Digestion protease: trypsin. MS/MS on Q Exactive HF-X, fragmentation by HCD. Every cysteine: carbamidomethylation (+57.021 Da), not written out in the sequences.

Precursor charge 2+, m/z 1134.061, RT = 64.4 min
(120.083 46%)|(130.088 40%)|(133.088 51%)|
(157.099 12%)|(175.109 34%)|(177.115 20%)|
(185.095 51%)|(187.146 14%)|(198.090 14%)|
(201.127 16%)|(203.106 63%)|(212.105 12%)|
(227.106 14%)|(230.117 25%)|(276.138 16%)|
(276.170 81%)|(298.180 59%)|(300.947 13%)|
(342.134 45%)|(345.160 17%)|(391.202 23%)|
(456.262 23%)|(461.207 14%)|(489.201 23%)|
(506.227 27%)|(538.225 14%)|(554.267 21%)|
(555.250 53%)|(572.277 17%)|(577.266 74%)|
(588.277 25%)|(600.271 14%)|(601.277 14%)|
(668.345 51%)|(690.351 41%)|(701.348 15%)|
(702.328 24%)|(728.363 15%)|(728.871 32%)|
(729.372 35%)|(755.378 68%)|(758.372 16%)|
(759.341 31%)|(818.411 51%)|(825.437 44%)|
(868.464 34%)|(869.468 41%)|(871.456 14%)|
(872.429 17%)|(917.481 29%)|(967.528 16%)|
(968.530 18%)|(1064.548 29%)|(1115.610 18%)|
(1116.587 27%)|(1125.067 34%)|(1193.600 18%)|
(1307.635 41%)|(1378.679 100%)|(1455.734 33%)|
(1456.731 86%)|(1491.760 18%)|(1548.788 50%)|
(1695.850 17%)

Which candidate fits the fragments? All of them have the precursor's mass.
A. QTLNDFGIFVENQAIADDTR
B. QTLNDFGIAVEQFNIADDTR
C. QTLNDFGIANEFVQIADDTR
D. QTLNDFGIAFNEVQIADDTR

Choice C, QTLNDFGIANEFVQIADDTR. The b and y ions that match come to 10 for A, 11 for B, 15 for C and 13 for D.

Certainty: 90%
Fragment annotation: y2 (276.170) | y3 (391.202) | y4 (506.227) | y5 (577.266) | y6 (690.351) | y7 (818.411) | y8 (917.481) | y9 (1064.548) | y10 (1193.600) | y11 (1307.635) | y12 (1378.679) | y13 (1491.760) | y14 (1548.788) | y15 (1695.850) | b2 (230.117) | b5 (572.277) | y4-NH3 (489.201) | b2-H2O (212.105) | b5-H2O (554.267) | b5-NH3 (555.250) | b7-NH3 (759.341) | b8-NH3 (872.429) | precursor-H2O^2 (1125.067) | F immonium (120.083)